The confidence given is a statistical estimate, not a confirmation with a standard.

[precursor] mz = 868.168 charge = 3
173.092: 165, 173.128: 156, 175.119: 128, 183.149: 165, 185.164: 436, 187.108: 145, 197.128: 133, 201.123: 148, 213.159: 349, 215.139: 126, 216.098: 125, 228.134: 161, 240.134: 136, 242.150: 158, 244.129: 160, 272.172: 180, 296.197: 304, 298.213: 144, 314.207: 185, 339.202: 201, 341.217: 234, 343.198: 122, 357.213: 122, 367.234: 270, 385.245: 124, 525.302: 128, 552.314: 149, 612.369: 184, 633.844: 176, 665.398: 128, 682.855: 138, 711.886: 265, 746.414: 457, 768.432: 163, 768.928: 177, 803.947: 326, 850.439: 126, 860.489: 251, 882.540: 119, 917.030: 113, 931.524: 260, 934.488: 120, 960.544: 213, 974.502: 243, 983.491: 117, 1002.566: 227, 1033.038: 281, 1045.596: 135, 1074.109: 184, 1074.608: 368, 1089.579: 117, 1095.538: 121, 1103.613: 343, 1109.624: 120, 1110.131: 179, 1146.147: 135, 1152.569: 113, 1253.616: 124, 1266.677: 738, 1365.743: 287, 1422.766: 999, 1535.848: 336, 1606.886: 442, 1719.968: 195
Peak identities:
175.119  y1 +R
746.414  y8
931.524  y9 +K[+57.0215]
1002.566  y10 +A
1103.613  y11 +T
552.314  y11²⁺
1266.677  y12 +Y
633.844  y12²⁺
1365.743  y13 +V
1422.766  y14 +G
711.886  y14²⁺
1535.848  y15 +L
768.432  y15²⁺
1606.886  y16 +A
803.947  y16²⁺
1719.968  y17 +L
860.489  y17²⁺
917.030  y18²⁺ +L
960.544  y19²⁺ +S
1045.596  y21²⁺ +GL
1074.109  y22²⁺ +G
1109.624  y23²⁺ +A
213.159  b2 +VL
314.207  b3 +T
385.245  b4 +A
296.197  b3-H2O
367.234  b4-H2O
665.398  b8-H2O
185.164  a2
173.092  int. TA
173.128  int. LS-CO
187.108  int. VS
197.128  int. LT-H2O
201.123  int. LS
215.139  int. LT
228.134  int. GGL
242.150  int. ALG
244.129  int. TAA
298.213  int. LLA
341.217  int. ALGV
343.198  int. GVVS
357.213  int. LTAA
768.928  y15²⁺ isotope
1074.608  y22²⁺ isotope
1110.131  y23²⁺ isotope
Sequence: VLTAAGGLSLLALGVYTAK[+57.0215]GATGVVSR
Certainty: 0.75

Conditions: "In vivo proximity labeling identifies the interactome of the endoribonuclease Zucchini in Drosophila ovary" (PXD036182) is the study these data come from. Sample origin: Drosophila melanogaster. The sample: material: ovary; genotype: transgenic Zucchini-TurboID; treatment: bait: Zucchini-TurboID; extract: streptavidin-enriched biotinylated peptides. The protease here was trypsin. Instrument = Orbitrap Eclipse; fragmentation = HCD.